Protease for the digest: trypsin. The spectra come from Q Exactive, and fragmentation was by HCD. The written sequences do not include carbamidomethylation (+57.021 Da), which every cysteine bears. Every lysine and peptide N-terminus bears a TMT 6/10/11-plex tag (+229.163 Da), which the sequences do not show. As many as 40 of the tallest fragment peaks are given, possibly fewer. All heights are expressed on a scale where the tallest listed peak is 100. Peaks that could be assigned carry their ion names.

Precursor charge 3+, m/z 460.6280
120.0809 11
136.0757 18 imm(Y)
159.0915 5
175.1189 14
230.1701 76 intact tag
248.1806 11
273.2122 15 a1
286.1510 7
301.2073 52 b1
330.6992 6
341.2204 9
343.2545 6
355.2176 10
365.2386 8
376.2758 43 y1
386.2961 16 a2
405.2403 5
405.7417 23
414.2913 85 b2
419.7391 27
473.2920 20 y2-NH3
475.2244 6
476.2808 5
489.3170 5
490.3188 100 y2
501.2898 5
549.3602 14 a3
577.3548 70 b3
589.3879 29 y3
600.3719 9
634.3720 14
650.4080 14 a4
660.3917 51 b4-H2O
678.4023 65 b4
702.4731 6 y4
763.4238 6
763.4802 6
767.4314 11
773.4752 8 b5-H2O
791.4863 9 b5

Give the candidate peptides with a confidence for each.
ALYTLVNK
Certainty: very high, 99%

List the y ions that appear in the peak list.
y1, y2, y3 and y4.